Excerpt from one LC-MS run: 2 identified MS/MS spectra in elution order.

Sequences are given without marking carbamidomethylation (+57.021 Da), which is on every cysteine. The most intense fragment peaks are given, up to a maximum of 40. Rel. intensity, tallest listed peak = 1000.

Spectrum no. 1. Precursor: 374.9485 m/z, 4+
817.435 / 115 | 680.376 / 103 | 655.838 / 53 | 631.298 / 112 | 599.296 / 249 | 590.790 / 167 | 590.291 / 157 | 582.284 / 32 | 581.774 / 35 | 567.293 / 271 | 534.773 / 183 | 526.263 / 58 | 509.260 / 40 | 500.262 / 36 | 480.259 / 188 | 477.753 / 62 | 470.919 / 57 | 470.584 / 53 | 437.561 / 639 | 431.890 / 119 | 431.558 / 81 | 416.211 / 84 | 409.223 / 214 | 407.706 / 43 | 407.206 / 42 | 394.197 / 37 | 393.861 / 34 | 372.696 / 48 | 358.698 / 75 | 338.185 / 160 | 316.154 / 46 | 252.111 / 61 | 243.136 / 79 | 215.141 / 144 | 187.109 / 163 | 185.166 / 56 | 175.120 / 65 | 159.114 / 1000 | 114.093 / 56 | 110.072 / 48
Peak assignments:
175.120 → y1 +R
338.185 → y2 +Y
409.223 → y3 +A
480.259 → y4 +A
567.293 → y5 +S
680.376 → y6 +L
817.435 → y7 +H
477.753 → y8++ +H
534.773 → y9++ +N
599.296 → y10++ +E
655.838 → y11++ +L
437.561 → y11+++
470.584 → y12+++ +V
187.109 → b2 +SV
509.260 → b9++
526.263 → y9-NH3++
590.291 → y10-H2O++
500.262 → b9-H2O++
159.114 → a2
215.141 → internal-LE-CO
243.136 → internal-LE
252.111 → internal-NH
110.072 → immonium H
470.919 → y12+++ iso1
590.790 → y10-H2O++ iso1
What it could be:
1) SVLENHHLSAAYR, 99%
Formula: C65H101N21O20 | Bond coverage: 12 of 12 | From protein: Dual specificity calcium/calmodulin-dependent 3',5'-cyclic nucleotide phosphodiesterase 1C (PDE1C, Q14123) | Protein positions: 295-307 | Observed mass: 1495.765 Da

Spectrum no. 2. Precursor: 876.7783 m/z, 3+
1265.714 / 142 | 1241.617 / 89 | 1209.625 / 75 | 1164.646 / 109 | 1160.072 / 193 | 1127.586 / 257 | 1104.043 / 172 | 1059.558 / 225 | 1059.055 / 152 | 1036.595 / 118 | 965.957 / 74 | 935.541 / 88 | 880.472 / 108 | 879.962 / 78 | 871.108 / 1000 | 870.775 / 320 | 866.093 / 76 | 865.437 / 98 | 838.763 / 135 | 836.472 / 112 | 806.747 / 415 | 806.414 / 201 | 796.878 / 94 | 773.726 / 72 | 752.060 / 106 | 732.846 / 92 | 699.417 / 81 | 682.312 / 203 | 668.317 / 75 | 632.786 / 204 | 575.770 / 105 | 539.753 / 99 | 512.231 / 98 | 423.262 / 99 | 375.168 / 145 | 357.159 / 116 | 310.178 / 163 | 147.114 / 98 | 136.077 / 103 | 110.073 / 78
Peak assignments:
147.114 → y1 +K
310.178 → y2 +Y
423.262 → y3 +L
699.417 → y5 +YL
836.472 → y6 +H
935.541 → y7 +V
1036.595 → y8 +T
1164.646 → y9 +Q
1265.714 → y10 +T
879.962 → y15++
1059.055 → y18++ +NLM
1127.586 → y19++ +H
752.060 → y19+++
806.414 → y20+++ +Y
838.763 → y21+++ +P
375.168 → b3 +NPY
512.231 → b4 +H
539.753 → b9++
632.786 → b11++ +AD
682.312 → b12++ +V
732.846 → b13++ +T
796.878 → b14++ +Q
1160.072 → b20++
1241.617 → b21++ +Y
357.159 → b3-H2O
870.775 → precursor-H2O+++
871.108 → precursor-NH3+++
110.073 → immonium H
136.077 → immonium Y
806.747 → y20+++ iso1
1059.558 → y18++ iso1
What it could be:
1) NPYHNLMHAADVTQTVHYLLYK, 99%
Formula: C120H178N32O33S | Bond coverage: 16 of 21 | From protein: Dual specificity calcium/calmodulin-dependent 3',5'-cyclic nucleotide phosphodiesterase 1C (PDE1C, Q14123) | Protein positions: 225-246 | Observed mass: 2627.313 Da

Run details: Source organism: Homo sapiens. Protease used: trypsin. Fragmentation was done with HCD.